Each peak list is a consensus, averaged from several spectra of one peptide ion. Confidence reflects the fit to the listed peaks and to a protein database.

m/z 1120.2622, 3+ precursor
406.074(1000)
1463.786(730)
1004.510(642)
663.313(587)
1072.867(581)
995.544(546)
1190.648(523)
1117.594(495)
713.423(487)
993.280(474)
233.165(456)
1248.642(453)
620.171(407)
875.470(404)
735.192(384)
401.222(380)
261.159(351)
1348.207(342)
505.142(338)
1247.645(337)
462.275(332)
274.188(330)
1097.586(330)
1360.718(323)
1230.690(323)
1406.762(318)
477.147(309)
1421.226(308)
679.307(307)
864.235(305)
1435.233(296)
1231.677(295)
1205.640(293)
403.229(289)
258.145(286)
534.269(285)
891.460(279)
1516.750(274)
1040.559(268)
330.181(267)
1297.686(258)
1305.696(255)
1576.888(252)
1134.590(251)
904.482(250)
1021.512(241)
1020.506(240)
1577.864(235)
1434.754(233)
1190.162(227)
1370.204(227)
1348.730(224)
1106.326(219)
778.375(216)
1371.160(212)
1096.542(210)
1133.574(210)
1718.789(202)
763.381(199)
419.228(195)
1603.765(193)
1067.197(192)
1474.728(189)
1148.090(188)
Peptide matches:
#1 LFSAVFTDVWLFDQLLGPEGKPANPQLVEK	highly likely
Mods: none
Matched intensity: 28%
Cleavages seen: 10 of 29
Source protein: ABC transporter ATP-binding/permease protein YojI (yojI, P33941)
Organism: Escherichia coli
Matched peaks: a2 (233.165) | y2-H2O (258.145) | b2 (261.159) | b3-H2O (330.181) | b4-H2O (401.222) | b4 (419.228) | y6 (713.423) | y9 (995.544) | y19²⁺ (1040.559) | y21²⁺ (1190.162) | y21²⁺ iso1 (1190.648) | y22-H2O²⁺ (1230.690) | y13 (1406.762) | y25²⁺ (1421.226) | y14 (1463.786) | y15 (1576.888)

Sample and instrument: Source species: Escherichia coli. Fragmentation mode: HCD.